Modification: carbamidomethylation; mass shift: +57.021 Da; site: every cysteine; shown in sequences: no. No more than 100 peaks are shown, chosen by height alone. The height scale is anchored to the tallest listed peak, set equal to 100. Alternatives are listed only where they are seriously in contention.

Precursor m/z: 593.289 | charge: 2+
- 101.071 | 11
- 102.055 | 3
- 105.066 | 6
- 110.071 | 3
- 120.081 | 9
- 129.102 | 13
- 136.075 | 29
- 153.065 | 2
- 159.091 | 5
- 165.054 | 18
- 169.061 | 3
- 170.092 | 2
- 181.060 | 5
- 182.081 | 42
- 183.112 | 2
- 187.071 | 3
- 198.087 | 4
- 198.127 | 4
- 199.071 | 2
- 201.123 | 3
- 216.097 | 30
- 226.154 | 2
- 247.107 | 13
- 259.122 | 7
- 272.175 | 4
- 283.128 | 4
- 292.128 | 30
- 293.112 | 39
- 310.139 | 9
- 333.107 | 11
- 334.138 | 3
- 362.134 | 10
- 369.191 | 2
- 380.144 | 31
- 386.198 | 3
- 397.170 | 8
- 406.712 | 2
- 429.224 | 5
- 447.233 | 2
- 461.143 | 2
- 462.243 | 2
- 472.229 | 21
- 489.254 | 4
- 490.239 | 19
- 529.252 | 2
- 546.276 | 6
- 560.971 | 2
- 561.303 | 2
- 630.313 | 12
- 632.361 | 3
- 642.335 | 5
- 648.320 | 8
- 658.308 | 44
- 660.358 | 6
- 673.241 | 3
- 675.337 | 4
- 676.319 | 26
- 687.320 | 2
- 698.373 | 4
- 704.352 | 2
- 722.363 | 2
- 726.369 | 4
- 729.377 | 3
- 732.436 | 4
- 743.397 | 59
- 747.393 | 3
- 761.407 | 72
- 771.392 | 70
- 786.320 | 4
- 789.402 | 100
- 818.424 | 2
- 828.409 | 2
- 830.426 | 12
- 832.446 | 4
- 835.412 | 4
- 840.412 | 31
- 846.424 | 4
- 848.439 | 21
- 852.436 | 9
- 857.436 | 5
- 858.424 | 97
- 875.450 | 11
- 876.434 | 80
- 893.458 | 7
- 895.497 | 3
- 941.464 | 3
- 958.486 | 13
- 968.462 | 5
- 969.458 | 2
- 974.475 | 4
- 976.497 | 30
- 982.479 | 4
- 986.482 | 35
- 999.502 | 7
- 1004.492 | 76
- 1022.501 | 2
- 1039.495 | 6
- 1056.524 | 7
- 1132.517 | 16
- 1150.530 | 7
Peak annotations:
m/z 182.08: y1 +Y
m/z 310.14: y2 +Q
m/z 397.17: y3 +S
m/z 852.44: y6 +RWL
m/z 999.50: y7 +F
m/z 1056.52: y8 +G
m/z 187.07: b2 +EG
m/z 334.14: b3 +F
m/z 490.24: b4 +R
m/z 676.32: b5 +W
m/z 789.40: b6 +L
m/z 876.43: b7 +S
m/z 1004.49: b8 +Q
m/z 292.13: y2-H2O
m/z 293.11: y2-NH3
m/z 380.14: y3-NH3
m/z 835.41: y6-NH3
m/z 982.48: y7-NH3
m/z 1039.50: y8-NH3
m/z 169.06: b2-H2O
m/z 472.23: b4-H2O
m/z 658.31: b5-H2O
m/z 771.39: b6-H2O
m/z 386.20: b6-H2O 2+
m/z 858.42: b7-H2O
m/z 986.48: b8-H2O
m/z 102.06: a1
m/z 462.24: a4
m/z 648.32: a5
m/z 761.41: a6
m/z 848.44: a7
m/z 976.50: a8
m/z 183.11: internal LS-H2O
m/z 198.09: internal SQ-H2O
m/z 201.12: internal LS
m/z 216.10: internal SQ
m/z 101.07: imm. Q
m/z 120.08: imm. F
m/z 136.08: imm. Y
m/z 159.09: imm. W
Peptide candidates: {"EGFRWLSQY": "99%"}
Elemental formula: C56H76N14O15
Calculated monoisotopic mass: 1184.5615 Da
Cleavages seen: 8 of 8
Protein: Small COPII coat GTPase SAR1A (SAR1A, Q9NR31)
Residues: 188-196
Measured neutral mass: 1184.563 Da
Residues the ladder does not order: none

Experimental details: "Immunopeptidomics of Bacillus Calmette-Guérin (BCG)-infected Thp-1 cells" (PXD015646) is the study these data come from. Recorded for this sample: organism: Homo sapiens infected with Mycobacterium bovis BCG; strain: THP-1; material: macrophage-like cells (PMA-differentiated); treatment: infection with BCG-GFP; extract: HLA class I-bound peptides (W6/32 immunoprecipitation); fraction: pooled even HPLC fractions. Protease treatment was omitted before the peptides were measured. Recorded on Orbitrap Fusion Lumos.